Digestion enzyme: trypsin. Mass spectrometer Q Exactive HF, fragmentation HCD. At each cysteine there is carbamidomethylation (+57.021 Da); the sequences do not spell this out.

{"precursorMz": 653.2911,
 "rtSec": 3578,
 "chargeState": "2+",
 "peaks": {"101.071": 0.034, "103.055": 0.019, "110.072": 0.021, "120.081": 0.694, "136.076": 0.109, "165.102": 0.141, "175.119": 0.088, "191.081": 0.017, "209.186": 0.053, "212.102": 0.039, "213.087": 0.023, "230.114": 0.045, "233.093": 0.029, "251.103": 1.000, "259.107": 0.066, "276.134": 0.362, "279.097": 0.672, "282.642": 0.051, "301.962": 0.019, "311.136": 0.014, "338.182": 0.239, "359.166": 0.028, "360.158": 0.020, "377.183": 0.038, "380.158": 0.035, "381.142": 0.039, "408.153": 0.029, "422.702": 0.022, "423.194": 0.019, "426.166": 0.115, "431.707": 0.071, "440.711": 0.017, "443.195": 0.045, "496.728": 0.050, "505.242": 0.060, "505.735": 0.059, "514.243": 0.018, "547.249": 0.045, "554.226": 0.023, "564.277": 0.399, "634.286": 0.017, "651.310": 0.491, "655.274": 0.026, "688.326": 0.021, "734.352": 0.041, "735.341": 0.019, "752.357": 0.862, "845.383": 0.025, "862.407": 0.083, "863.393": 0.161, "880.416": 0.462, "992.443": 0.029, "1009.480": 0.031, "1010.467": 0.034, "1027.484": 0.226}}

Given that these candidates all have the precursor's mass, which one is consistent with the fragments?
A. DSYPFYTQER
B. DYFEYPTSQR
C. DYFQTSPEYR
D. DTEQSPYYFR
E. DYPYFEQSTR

Best fit: C
Ion matches (b and y): 1 for A, 7 for B, 13 for C, 1 for D and 4 for E.

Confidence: almost certain
Peak labels:
mz,ion
175.12,y1
338.18,y2
564.28,y4
651.31,y5
752.36,y6
880.42,y7
440.71,y7^2+
1027.48,y8
514.24,y8^2+
279.10,b2
426.17,b3
554.23,b4
655.27,b5
547.25,y4-17
634.29,y5-17
734.35,y6-18
862.41,y7-18
863.39,y7-17
431.71,y7-18^2+
1009.48,y8-18
1010.47,y8-17
505.24,y8-18^2+
505.74,y8-17^2+
408.15,b3-18
251.10,a2
212.10,int. QT-18
230.11,int. QT
276.13,int. FQ
377.18,int. FQT
101.07,imm(Q)
120.08,imm(F)
136.08,imm(Y)